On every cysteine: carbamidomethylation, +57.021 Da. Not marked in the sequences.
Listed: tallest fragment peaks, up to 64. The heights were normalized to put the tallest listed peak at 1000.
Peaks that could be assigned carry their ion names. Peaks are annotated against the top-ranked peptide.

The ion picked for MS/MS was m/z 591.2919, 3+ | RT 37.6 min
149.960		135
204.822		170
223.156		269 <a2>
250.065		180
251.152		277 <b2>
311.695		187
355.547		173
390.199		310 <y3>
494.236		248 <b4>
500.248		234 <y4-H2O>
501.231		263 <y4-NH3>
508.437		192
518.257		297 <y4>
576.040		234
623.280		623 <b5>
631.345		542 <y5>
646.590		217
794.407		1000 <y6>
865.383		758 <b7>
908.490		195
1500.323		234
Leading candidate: HIENEQNLYIQNEK
Confidence: 99%
Monoisotopic mass: 1770.8537 Da
Intensity explained: 72%
Bonds covered: 8 of 13
Source protein: Spindle pole body protein, putative (PBANKA_0402100, A0A509ADS7)
Protein positions: 255-268
Residues the ladder does not order: H1-I2, E3-N4, Q6-N7, N12-K14

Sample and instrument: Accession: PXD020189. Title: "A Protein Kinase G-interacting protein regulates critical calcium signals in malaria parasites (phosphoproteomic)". The sample originates from Plasmodium berghei ANKA. Recorded for this sample: strain: ANKA. The proteins underwent trypsin digestion. Mass spectrometer: Orbitrap Fusion Lumos.